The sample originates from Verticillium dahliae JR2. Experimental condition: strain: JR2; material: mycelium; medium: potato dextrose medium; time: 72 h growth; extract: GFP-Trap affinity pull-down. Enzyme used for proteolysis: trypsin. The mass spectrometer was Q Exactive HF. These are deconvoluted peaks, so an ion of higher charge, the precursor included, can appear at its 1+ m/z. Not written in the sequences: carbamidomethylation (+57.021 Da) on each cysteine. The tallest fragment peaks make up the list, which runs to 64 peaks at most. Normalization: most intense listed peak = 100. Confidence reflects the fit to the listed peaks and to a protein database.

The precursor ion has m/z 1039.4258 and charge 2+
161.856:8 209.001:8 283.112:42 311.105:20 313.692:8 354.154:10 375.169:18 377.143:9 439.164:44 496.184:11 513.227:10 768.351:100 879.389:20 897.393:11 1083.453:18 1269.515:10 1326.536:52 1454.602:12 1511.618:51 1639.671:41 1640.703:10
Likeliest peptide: M(+15.99)YQGAGGAGGEADEPASHDEL [0.99]
PTMs: oxidation on M1
Chemical formula: C84H124N24O36S
Intensity explained: 86%
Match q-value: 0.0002
Precursor neutral mass: 2076.837 Da
Order not shown by the fragments: M1-Y2, G7-A8, G10-E11, A12-D13, P15-S17, H18-L21
Peaks accounted for: a2 at 283.11, b2 at 311.11, b3 at 439.16, b4 at 496.18, y4 at 513.23, y7 at 768.35, y8-H2O at 879.39, y8 at 897.39, y10 at 1083.45, y12 at 1269.52, y13 at 1326.54, y15 at 1454.60, y16 at 1511.62, y18 at 1639.67